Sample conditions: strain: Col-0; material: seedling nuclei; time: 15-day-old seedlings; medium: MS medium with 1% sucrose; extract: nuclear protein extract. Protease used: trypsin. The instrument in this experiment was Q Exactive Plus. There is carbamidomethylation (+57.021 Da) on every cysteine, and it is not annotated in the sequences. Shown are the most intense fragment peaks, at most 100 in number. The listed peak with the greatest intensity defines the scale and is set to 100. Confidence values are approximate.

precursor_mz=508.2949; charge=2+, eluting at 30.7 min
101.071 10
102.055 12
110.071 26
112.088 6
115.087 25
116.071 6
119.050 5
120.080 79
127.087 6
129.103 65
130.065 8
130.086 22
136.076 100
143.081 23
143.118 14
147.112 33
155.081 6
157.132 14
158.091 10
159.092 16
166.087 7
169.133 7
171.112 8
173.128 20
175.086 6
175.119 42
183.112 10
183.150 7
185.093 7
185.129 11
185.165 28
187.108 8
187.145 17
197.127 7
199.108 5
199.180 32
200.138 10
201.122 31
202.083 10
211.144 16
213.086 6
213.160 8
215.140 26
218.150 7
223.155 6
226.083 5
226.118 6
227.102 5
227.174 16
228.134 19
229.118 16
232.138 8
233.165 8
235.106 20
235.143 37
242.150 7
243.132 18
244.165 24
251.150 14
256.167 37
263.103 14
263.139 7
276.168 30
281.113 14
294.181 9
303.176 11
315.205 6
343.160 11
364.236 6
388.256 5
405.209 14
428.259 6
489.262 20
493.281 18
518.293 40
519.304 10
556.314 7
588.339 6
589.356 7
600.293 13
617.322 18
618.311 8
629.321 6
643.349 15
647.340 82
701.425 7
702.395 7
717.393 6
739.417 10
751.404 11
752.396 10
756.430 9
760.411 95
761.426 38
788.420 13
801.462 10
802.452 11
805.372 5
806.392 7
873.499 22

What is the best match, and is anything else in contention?
AAILELETR (confidence 99%)

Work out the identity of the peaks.
y6	760.411
y5	647.340
y1	175.119
y4	518.293
b3	256.167
y2	276.168
a2	115.087
b2	143.081
y7	873.499
y3	405.209
imm E	102.055
y1-17	158.091
y7-18^2	428.259
y5-18	629.321
imm R-17	112.088

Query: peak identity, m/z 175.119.
Ion y1 is the peak at m/z 175.119: the last residue (R), charge 1+.

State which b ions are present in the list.
b2 and b3.

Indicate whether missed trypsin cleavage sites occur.
Missed cleavages: none.

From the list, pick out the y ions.
y1, y2, y3, y4, y5, y6 and y7.